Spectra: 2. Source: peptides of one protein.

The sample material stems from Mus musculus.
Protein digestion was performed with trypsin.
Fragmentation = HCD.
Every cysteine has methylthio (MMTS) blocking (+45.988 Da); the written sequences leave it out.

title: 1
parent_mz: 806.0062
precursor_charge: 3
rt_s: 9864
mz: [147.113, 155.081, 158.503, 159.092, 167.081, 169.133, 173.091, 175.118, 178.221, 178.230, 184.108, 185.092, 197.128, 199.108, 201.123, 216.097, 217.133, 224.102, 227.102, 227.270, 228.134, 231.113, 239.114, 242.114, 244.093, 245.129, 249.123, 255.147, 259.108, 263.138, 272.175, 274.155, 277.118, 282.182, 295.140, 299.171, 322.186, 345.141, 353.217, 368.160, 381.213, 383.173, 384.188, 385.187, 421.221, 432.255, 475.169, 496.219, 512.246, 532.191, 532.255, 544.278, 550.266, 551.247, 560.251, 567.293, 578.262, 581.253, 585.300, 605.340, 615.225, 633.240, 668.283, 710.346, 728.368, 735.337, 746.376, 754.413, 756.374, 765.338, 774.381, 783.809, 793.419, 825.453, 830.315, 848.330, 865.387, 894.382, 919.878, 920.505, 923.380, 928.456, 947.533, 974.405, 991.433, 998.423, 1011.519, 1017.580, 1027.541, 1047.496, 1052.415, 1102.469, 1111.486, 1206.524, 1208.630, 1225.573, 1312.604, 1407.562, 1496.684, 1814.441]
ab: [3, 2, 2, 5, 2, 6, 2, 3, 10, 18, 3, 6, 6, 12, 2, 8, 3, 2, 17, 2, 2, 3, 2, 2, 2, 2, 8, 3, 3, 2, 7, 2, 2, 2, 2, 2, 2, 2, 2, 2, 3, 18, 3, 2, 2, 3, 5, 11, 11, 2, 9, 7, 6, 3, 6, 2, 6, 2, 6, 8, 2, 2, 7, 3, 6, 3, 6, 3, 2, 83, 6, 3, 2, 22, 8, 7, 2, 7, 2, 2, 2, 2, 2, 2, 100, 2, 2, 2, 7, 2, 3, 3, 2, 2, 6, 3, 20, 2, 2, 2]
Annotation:
155.081 → int(GP)
167.081 → int(PS-H2O)
169.133 → int(PV-CO)
175.118 → y1
185.092 → int(PS)
197.128 → int(PV)
199.108 → int(PE-CO)
216.097 → int(SQ)
217.133 → int(PF-CO)
227.102 → int(PE)
245.129 → int(PF)
249.123 → a2
259.108 → b2-H2O
277.118 → b2
383.173 → y7(2+)
432.255 → y4
475.169 → int(PVCE)
496.219 → y9(2+)
532.191 → int(PVCEG)
550.266 → a5
551.247 → y10-H2O(2+)
560.251 → y10(2+)
578.262 → b5
581.253 → y5
633.240 → int(PVCEGT)
668.283 → y6
756.374 → b7-H2O
765.338 → y7
774.381 → b7
894.382 → y8
919.878 → y17(2+)
923.380 → b8
974.405 → y9-NH3
991.433 → y9
1052.415 → b9
1102.469 → y10-NH3
1206.524 → y11
1407.562 → b13-H2O
Suggested sequence: EFGPFPVCEGTSQPEPSCSAVR
P(correct): 0.99

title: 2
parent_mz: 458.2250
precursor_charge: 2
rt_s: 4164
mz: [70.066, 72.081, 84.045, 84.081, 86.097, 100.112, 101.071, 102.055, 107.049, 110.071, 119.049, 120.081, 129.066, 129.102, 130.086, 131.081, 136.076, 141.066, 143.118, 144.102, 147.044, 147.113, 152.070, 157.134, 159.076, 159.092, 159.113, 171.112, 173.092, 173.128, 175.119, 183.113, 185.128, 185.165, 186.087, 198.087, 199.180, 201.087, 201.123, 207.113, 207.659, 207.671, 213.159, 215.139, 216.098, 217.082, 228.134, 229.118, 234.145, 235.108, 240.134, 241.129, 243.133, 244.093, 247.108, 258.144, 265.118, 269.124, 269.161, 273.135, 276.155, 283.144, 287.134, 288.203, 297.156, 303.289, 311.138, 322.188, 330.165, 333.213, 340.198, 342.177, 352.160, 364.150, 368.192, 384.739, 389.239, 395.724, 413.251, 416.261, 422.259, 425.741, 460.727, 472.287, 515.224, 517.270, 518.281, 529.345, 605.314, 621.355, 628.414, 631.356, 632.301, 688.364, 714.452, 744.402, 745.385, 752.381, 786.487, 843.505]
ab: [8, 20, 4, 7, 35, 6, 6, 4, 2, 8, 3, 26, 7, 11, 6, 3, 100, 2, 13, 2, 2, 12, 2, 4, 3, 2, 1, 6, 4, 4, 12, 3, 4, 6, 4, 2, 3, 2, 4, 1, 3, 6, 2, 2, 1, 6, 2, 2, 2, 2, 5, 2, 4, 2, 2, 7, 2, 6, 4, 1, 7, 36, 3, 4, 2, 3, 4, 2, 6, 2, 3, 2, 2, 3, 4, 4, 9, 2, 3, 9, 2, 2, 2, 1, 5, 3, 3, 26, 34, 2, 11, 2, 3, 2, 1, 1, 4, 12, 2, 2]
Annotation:
84.045 → imm(E-H2O)
84.081 → imm(K-NH3)
86.097 → imm(L/I)
102.055 → imm(E)
120.081 → imm(F)
129.102 → y1-H2O
130.086 → y1-NH3
136.076 → imm(Y)
147.113 → y1
207.113 → int(FS-CO)
215.139 → int(EL-CO)
217.082 → int(SE)
235.108 → int(FS)
243.133 → int(EL)
258.144 → y2-H2O
276.155 → y2
283.144 → a2
311.138 → b2
330.165 → int(SEL)
364.150 → int(FSE)
389.239 → y3
518.281 → y4
605.314 → y5
752.381 → y6
Suggested sequence: YFSELEK
P(correct): 0.99

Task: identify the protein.
Myb/SANT-like DNA-binding domain-containing protein 3 (Msantd3, Q9CR78).

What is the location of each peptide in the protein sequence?
YFSELEK (12-18), EFGPFPVCEGTSQPEPSCSAVR (155-176).

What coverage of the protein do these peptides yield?
11% (29 of 275 residues).